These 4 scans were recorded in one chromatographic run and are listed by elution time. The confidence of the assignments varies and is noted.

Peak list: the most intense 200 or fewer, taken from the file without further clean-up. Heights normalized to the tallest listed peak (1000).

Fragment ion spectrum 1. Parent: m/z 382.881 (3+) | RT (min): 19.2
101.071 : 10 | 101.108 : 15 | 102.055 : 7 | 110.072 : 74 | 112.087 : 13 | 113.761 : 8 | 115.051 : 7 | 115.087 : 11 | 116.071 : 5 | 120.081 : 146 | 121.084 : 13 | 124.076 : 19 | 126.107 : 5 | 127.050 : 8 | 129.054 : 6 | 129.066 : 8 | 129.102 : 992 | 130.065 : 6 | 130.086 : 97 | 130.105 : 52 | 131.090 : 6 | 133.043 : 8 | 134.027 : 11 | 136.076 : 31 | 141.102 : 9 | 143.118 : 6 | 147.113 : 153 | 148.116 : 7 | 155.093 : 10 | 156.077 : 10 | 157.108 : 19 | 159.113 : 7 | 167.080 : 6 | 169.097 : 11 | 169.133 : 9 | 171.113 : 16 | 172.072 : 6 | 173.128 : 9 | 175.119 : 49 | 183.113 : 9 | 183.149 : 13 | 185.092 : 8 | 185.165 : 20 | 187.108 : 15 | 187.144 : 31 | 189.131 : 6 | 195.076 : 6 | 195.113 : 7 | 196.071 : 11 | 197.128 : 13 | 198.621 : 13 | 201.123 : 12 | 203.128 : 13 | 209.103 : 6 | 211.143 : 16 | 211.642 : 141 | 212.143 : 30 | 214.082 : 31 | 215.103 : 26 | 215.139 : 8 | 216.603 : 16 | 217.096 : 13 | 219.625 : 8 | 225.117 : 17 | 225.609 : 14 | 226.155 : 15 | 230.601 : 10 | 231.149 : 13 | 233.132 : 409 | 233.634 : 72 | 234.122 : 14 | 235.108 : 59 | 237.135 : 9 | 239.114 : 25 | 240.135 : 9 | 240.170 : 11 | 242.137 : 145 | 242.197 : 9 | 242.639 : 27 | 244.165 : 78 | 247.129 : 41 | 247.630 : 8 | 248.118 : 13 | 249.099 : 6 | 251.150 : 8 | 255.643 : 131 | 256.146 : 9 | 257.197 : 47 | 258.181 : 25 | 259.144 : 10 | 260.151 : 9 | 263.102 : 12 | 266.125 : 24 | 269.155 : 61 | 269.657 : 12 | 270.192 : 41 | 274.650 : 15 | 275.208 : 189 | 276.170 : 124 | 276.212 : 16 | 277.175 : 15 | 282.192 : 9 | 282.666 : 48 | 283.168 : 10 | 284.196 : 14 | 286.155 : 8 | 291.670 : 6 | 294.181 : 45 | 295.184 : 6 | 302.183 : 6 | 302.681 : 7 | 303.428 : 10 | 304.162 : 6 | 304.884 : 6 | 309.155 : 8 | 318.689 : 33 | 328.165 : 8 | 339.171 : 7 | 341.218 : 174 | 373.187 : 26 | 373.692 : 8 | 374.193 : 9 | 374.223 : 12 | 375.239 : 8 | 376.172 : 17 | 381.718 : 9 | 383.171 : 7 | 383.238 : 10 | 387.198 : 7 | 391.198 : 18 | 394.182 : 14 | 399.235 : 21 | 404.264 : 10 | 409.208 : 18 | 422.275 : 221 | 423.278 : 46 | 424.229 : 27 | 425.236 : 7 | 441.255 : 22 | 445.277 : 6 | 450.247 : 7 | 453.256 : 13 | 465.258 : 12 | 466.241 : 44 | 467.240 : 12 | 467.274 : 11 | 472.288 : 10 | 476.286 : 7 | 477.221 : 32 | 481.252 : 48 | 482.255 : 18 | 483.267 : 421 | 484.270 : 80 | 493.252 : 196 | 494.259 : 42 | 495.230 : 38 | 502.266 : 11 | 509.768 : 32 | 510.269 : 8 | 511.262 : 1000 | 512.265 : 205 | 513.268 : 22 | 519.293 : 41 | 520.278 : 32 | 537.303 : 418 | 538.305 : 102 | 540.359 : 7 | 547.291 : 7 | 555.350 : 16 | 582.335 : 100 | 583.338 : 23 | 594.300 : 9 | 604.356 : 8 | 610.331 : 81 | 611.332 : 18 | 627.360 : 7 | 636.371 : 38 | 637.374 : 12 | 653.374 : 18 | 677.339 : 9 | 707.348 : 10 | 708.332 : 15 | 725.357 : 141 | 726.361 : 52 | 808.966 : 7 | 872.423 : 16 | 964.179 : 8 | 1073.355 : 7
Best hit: RLD[Dehydrated]GSVDFKK, 0.75; RLDGS[Dehydrated]VDFKK, 0.10
The site of the modification is ambiguous.
Taxon: Homo sapiens
Peak assignments (best match):
101.108 K immonium
112.087 R-NH3 immonium
120.081 F immonium
121.084 F immonium isotope
129.102 y1-H2O
130.086 y1-NH3
130.105 y1-H2O isotope
131.090 y1-NH3 isotope
147.113 y1
148.116 y1 isotope
159.113 int SV-CO
169.097 int SV-H2O
187.108 int SV
203.128 y3-NH3++
211.642 y3++
212.143 y3++ isotope
215.103 int VD
235.108 int DF-CO
242.197 a2
247.129 b5-H2O++
247.630 b5-H2O++ isotope
257.197 y2-H2O
258.181 y2-NH3
260.151 y4-H2O++
263.102 int DF
269.155 y4++
269.657 y4++ isotope
270.192 b2
275.208 y2
276.170 int FK
276.212 y2 isotope
277.175 int FK isotope
318.689 y5++
391.198 int DFK
404.264 y3-H2O
422.275 y3
423.278 y3 isotope
424.229 b4
425.236 b4 isotope
483.267 a5
484.270 a5 isotope
493.252 b5-H2O
494.259 b5-H2O isotope
511.262 b5
512.265 b5 isotope
513.268 b5 2nd isotope
519.293 y4-H2O
520.278 y4-NH3
537.303 y4
538.305 y4 isotope
582.335 a6
583.338 a6 isotope
610.331 b6
611.332 b6 isotope
636.371 y5
637.374 y5 isotope
707.348 b7-H2O
708.332 b7-NH3
725.357 b7
726.361 b7 isotope
872.423 b8

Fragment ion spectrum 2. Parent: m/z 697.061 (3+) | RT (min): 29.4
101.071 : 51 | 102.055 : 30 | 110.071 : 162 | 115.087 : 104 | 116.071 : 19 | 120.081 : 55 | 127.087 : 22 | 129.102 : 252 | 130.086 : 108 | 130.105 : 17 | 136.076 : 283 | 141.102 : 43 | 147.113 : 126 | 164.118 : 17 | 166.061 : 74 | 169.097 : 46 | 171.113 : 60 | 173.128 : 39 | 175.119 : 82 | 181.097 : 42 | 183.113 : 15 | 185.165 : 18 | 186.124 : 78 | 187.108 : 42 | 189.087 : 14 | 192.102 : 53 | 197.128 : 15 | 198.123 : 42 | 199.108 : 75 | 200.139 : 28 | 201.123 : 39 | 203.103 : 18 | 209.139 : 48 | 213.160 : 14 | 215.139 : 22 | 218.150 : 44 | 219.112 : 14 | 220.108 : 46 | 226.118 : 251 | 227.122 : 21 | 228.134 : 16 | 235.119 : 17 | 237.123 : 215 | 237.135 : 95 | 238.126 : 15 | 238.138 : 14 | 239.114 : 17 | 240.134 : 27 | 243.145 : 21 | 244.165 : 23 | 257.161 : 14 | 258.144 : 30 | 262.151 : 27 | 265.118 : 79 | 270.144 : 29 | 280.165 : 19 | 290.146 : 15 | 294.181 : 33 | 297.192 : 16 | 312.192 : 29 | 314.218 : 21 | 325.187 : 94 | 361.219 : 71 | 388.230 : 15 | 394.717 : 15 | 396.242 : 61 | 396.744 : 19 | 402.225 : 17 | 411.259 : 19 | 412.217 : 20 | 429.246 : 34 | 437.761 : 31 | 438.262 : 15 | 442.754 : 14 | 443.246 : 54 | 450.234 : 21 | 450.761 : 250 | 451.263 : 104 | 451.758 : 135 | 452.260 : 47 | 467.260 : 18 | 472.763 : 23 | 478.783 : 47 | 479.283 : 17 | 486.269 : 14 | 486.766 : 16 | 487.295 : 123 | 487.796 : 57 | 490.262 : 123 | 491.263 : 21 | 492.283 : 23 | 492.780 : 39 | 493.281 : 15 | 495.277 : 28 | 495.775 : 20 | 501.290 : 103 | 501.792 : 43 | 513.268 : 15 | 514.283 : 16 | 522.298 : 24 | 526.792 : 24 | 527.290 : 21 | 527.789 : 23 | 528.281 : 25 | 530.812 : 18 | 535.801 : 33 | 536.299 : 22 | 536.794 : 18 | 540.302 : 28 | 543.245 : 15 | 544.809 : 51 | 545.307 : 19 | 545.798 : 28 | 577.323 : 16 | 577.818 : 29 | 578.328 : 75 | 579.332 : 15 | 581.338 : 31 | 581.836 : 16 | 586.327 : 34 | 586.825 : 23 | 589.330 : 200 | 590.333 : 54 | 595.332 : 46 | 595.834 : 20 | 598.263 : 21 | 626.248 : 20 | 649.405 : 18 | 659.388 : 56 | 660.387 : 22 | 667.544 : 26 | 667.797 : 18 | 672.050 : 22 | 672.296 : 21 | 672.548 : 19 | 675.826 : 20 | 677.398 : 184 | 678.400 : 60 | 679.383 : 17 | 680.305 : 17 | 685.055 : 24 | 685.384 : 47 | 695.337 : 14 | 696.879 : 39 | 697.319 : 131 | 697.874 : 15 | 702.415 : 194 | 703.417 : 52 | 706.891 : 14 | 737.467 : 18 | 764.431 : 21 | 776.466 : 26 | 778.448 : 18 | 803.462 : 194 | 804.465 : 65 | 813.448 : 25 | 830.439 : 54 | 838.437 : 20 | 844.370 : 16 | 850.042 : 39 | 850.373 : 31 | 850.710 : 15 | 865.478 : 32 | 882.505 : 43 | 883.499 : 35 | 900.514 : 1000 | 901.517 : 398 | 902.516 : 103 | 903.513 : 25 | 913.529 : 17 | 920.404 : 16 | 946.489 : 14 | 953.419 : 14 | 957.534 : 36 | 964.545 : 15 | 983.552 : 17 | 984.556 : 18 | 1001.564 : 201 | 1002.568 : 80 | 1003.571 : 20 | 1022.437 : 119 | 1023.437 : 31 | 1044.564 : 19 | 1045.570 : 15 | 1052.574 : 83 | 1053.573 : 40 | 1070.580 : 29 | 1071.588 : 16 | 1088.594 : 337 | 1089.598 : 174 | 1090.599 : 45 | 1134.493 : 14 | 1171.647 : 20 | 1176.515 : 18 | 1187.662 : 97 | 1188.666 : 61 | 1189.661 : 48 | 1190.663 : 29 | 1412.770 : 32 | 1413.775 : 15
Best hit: YTK[Carbamidomethyl]KVPQVSTPTLVEVSR, 0.60; YTKK[Carbamidomethyl]VPQVSTPTLVEVSR, 0.10; [Carbamidomethyl]-YTKKVPQVSTPTLVEVSR, 0.05
The site of the modification is ambiguous.
Peak assignments (best match):
101.071 Q immonium
102.055 E immonium
136.076 Y immonium
169.097 int VS-H2O
171.113 int TP-CO
175.119 y1
181.097 int TP-H2O
185.165 int LV-CO
187.108 int VS
189.087 int ST
197.128 int VP
198.123 int PQ-CO
199.108 int TP
200.139 int QV-CO
213.160 int LV
215.139 int TL
226.118 int PQ
227.122 int PQ isotope
228.134 int QV
237.123 a2
238.126 a2 isotope
262.151 y2
265.118 b2
294.181 int PTL-H2O
312.192 int PTL
314.218 int K[Carbamidomethyl]K
325.187 int VPQ
361.219 y3
411.259 int PTLV
412.217 int PQVS
442.754 b7-H2O++
443.246 b7-NH3++
450.234 b3
450.761 y8++
451.263 y8++ isotope
451.758 b7++
452.260 b7++ isotope
490.262 y4
491.263 y4 isotope
492.283 b8-H2O++
492.780 b8-NH3++
493.281 b8-NH3++ isotope
501.290 b8++
501.792 b8++ isotope
513.268 int PQVST
535.801 b9-H2O++
536.299 b9-H2O++ isotope
540.302 int PTLVE
544.809 b9++
545.307 b9++ isotope
578.328 b4
579.332 b4 isotope
586.327 b10-H2O++
586.825 b10-H2O++ isotope
589.330 y5
590.333 y5 isotope
595.332 b10++
595.834 b10++ isotope
649.405 a5
659.388 b5-H2O
660.387 b5-H2O isotope
677.398 b5
678.400 b5 isotope
685.384 y6-NH3
702.415 y6
703.417 y6 isotope
706.891 y13++
803.462 y7
804.465 y7 isotope
882.505 y8-H2O
900.514 y8
901.517 y8 isotope
902.516 y8 2nd isotope
903.513 y8 3rd isotope
984.556 b8-NH3
1171.647 b10-H2O
1187.662 y11
1188.666 y11 isotope
1189.661 y11 2nd isotope
1190.663 y11 3rd isotope
1412.770 y13
1413.775 y13 isotope

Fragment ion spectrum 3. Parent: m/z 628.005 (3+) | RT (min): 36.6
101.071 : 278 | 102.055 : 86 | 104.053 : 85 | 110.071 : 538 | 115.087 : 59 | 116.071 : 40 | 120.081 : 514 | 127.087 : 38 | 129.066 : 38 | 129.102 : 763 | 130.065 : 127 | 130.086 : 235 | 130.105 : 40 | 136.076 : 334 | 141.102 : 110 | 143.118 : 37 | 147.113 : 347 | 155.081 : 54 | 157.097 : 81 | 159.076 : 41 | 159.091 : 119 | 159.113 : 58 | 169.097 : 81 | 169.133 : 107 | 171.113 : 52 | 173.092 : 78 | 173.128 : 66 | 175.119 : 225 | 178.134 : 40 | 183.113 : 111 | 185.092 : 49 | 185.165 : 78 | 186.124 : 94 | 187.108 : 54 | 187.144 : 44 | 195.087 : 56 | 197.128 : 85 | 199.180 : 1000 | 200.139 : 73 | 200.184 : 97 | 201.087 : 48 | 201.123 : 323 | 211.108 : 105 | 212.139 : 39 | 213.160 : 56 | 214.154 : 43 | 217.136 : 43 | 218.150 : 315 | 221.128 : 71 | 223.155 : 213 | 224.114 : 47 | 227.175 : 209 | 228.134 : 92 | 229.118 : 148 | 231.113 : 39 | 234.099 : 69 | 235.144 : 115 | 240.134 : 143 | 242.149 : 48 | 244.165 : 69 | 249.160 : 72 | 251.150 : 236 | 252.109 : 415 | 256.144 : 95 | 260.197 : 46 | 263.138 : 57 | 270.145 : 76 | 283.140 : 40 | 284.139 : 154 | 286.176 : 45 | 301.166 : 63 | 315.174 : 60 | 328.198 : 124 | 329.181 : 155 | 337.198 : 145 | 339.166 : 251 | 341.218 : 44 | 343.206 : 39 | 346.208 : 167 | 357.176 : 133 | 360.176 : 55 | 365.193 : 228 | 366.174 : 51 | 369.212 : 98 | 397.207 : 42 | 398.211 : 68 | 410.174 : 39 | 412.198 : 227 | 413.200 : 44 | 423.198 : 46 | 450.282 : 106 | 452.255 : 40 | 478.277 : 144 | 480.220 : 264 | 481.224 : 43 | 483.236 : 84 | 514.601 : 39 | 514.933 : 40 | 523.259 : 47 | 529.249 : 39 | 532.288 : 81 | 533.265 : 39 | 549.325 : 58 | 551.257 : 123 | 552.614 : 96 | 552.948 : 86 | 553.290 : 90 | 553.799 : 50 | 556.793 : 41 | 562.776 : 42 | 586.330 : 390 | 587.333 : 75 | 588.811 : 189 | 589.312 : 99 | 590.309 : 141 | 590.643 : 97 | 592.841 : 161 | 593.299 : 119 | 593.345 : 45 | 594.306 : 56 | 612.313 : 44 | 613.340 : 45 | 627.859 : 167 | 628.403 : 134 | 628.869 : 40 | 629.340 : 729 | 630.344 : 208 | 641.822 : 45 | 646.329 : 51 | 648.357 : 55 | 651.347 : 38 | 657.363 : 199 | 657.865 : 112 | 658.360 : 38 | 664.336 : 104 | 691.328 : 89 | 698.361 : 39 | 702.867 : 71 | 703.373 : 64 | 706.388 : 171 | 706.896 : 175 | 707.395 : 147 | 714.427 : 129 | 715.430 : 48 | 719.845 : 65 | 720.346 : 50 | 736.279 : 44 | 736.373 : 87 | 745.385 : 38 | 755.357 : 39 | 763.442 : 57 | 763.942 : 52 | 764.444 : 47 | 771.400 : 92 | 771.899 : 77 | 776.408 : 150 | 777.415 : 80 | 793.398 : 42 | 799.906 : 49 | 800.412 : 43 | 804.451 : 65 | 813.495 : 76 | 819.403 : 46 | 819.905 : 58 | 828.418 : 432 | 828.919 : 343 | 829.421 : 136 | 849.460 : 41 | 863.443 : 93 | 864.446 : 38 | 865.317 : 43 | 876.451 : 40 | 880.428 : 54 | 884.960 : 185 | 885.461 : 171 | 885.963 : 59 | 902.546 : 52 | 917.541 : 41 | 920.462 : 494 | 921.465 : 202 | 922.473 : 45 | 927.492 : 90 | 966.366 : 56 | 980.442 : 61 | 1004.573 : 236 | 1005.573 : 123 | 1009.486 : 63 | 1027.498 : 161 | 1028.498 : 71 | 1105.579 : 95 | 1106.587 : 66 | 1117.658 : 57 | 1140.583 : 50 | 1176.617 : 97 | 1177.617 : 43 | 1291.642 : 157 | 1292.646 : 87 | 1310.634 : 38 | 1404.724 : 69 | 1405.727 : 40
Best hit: ILGGHLDAK[Carbamidomethyl]GSFPWQAK, 0.90
Backbone bonds with an ion: 16 of 16
Peak assignments:
101.071 Q immonium
110.071 H immonium
120.081 F immonium
129.102 y1-H2O
130.086 y1-NH3
130.105 y1-H2O isotope
143.118 int LG-CO
147.113 y1
159.091 W immonium
171.113 int LG
195.087 int GH
199.180 a2
200.139 y2-H2O
200.184 a2 isotope
201.123 y2-NH3
218.150 y2
223.155 int HL-CO
227.175 b2
228.134 int LGG
229.118 int LD
251.150 int HL
252.109 int GGH
256.144 int PW-CO
284.139 int PW
315.174 y5++
328.198 y3-H2O
329.181 y3-NH3
341.218 b4
346.208 y3
365.193 int LGGH
366.174 int HLD
412.198 int PWQ
413.200 int PWQ isotope
423.198 int GHLD
450.282 a5
478.277 b5
483.236 int PWQA
532.288 y4
552.614 y15+++
552.948 y15+++ isotope
553.290 y9++
553.799 b11++
588.811 y10++
589.312 y10++ isotope
590.309 y16+++
590.643 y16+++ isotope
612.313 y5-NH3
646.329 y11++
702.867 y12++
703.373 y12++ isotope
706.388 b7
707.395 b7 isotope
771.400 y13++
771.899 y13++ isotope
776.408 y6
777.415 y6 isotope
799.906 y14++
800.412 y14++ isotope
819.905 y15-NH3++
828.418 y15++
828.919 y15++ isotope
829.421 y15++ 2nd isotope
863.443 y7
864.446 y7 isotope
876.451 y16-NH3++
884.960 y16++
885.461 y16++ isotope
885.963 y16++ 2nd isotope
920.462 y8
921.465 y8 isotope
922.473 y8 2nd isotope
1105.579 y9
1106.587 y9 isotope
1176.617 y10
1177.617 y10 isotope
1291.642 y11
1292.646 y11 isotope
1404.724 y12
1405.727 y12 isotope

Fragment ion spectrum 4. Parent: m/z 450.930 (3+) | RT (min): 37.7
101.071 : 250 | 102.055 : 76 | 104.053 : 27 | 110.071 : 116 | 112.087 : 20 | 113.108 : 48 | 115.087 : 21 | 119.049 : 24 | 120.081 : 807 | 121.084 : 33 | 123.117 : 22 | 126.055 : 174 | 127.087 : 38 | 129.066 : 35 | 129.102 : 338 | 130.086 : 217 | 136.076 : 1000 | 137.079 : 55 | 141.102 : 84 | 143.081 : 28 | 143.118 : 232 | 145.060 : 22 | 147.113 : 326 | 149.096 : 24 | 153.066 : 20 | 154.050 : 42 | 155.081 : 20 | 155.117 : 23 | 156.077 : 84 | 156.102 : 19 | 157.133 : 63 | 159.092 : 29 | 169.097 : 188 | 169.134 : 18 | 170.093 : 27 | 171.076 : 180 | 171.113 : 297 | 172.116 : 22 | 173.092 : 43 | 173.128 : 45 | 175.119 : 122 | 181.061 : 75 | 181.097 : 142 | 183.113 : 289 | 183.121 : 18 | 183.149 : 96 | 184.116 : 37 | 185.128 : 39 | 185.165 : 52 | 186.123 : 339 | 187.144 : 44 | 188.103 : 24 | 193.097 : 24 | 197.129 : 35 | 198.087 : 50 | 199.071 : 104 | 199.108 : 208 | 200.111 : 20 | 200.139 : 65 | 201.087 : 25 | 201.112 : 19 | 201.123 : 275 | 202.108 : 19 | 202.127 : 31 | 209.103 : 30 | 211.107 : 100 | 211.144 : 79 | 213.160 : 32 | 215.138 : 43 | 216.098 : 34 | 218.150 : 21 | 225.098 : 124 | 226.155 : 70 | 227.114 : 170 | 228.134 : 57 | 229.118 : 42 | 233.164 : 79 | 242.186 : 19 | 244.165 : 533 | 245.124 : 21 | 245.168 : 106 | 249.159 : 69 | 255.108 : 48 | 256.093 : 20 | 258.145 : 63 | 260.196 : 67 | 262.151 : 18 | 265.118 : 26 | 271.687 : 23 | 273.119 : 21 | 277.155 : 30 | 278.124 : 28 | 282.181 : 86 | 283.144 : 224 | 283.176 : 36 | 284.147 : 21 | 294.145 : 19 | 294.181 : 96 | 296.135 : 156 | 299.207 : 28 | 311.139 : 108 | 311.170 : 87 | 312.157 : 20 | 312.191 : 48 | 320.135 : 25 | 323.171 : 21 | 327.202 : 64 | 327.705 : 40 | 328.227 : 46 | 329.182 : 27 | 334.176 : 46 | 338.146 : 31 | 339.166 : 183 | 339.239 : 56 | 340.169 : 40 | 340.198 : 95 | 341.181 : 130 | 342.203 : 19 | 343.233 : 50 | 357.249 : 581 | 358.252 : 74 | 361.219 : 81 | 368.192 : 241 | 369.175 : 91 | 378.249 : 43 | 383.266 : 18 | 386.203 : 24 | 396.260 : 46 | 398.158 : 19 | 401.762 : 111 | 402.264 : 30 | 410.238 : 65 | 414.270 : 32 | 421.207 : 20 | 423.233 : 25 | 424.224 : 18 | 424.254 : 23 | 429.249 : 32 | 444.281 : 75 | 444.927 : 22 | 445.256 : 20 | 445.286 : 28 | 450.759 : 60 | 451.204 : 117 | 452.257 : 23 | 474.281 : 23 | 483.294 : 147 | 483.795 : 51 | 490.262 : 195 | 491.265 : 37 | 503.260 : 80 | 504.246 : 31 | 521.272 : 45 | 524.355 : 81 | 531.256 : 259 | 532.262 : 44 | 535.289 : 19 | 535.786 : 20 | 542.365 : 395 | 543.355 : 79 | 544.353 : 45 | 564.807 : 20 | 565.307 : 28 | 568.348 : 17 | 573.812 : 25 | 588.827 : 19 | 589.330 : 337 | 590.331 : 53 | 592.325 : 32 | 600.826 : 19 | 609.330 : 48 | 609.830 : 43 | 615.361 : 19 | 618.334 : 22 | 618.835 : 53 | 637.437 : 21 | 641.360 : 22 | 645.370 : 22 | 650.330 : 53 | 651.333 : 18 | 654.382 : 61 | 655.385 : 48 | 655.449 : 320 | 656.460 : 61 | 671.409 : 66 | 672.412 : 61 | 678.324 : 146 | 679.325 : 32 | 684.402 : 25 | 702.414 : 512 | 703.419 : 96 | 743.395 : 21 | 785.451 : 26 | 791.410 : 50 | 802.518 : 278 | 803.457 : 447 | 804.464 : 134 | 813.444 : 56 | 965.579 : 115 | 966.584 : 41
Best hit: QSGLYFIK[Carbamidomethyl]PLK, 0.90
Backbone bonds with an ion: 9 of 10 | Taxon: Homo sapiens
Peak assignments:
101.071 a1
120.081 F immonium
121.084 F immonium isotope
129.102 y1-H2O
130.086 y1-NH3
136.076 Y immonium
137.079 Y immonium isotope
147.113 y1
188.103 a2
198.087 b2-H2O
199.071 b2-NH3
216.098 b2
242.186 y2-H2O
245.124 a3
255.108 b3-H2O
256.093 b3-NH3
258.145 int SGL
260.196 y2
271.687 y4++
273.119 b3
328.227 y5++
334.176 int GLY
339.239 y3-H2O
357.249 y3
358.252 y3 isotope
368.192 b4-H2O
369.175 b4-NH3
386.203 b4
396.260 int IK[Carbamidomethyl]P
401.762 y6++
402.264 y6++ isotope
421.207 int SGLY
424.224 int LYF
444.927 precursor-H2O+++
445.256 precursor-NH3+++
483.294 y7++
483.795 y7++ isotope
524.355 y4-H2O
531.256 b5-H2O
532.262 b5-H2O isotope
542.365 y4
568.348 y9++
655.449 y5
678.324 b6-H2O
679.325 b6-H2O isotope
791.410 b7-H2O
802.518 y6
965.579 y7
966.584 y7 isotope

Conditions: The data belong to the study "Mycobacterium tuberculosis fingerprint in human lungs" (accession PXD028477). The study covers Homo sapiens and Mycobacterium tuberculosis H37Rv. Conditions of this sample: material: exhaled breath condensate; extract: total protein, trypsin digest. The proteins had been digested by trypsin. Mass spectrometer: Q Exactive HF-X.